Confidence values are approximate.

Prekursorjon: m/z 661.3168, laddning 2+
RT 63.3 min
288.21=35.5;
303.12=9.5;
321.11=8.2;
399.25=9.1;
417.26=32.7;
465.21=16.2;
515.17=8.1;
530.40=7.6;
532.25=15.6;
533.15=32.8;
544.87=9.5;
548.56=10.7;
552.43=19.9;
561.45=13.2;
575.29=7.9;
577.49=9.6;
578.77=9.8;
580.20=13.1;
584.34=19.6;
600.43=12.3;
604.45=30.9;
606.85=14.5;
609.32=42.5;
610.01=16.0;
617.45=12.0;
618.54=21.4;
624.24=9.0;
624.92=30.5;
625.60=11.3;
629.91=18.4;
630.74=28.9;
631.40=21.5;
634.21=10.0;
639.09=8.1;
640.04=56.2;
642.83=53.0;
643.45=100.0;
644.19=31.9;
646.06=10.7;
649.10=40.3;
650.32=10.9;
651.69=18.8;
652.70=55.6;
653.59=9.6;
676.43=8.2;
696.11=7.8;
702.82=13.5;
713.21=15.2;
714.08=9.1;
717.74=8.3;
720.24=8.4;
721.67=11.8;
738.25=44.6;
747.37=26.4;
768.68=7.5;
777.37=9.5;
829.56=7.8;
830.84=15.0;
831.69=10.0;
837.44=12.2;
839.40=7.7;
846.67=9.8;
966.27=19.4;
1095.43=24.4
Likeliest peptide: LLEEVEGSC(cam)TGK
Confidence: high
Modified residues: carbamidomethylation on C9; Formula: C54H92N14O22S; Intensity explained: 24%; Bond coverage: 7 of 11; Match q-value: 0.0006; Taxon: Saccharomyces cerevisiae; Stretches of unproven order: C9-K12
Ion assignments:
288.21=35.5 unknown;
303.12=9.5 unknown;
321.11=8.2 unknown;
399.25=9.1 unknown;
417.26=32.7 unknown;
465.21=16.2 y4+;
515.17=8.1 unknown;
530.40=7.6 unknown;
532.25=15.6 unknown;
533.15=32.8 unknown;
544.87=9.5 unknown;
548.56=10.7 unknown;
552.43=19.9 y5+;
561.45=13.2 unknown;
575.29=7.9 unknown;
577.49=9.6 unknown;
578.77=9.8 unknown;
580.20=13.1 unknown;
584.34=19.6 b5+;
600.43=12.3 unknown;
604.45=30.9 unknown;
606.85=14.5 unknown;
609.32=42.5 y6+;
610.01=16.0 unknown;
617.45=12.0 unknown;
618.54=21.4 unknown;
624.24=9.0 unknown;
624.92=30.5 unknown;
625.60=11.3 unknown;
629.91=18.4 unknown;
630.74=28.9 unknown;
631.40=21.5 unknown;
634.21=10.0 unknown;
639.09=8.1 unknown;
640.04=56.2 unknown;
642.83=53.0 unknown;
643.45=100.0 unknown;
644.19=31.9 unknown;
646.06=10.7 unknown;
649.10=40.3 unknown;
650.32=10.9 unknown;
651.69=18.8 unknown;
652.70=55.6 parent-H2O++;
653.59=9.6 unknown;
676.43=8.2 unknown;
696.11=7.8 unknown;
702.82=13.5 unknown;
713.21=15.2 b6+;
714.08=9.1 b6+ iso1;
717.74=8.3 unknown;
720.24=8.4 unknown;
721.67=11.8 unknown;
738.25=44.6 y7+;
747.37=26.4 unknown;
768.68=7.5 unknown;
777.37=9.5 unknown;
829.56=7.8 a8+;
830.84=15.0 unknown;
831.69=10.0 unknown;
837.44=12.2 y8+;
839.40=7.7 b8-H2O+;
846.67=9.8 unknown;
966.27=19.4 y9+;
1095.43=24.4 y10+

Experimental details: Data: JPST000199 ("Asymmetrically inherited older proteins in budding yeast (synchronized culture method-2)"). Sample source (organism): Saccharomyces cerevisiae. Sample details: run type: fraction series; material: mother cells; time: one synchronized cell cycle from virgin G1 cells; fraction: 3. Proteins were proteolysed with trypsin. Data were collected on LTQ Orbitrap. Expect fragment mass errors of up to 0.5 m/z.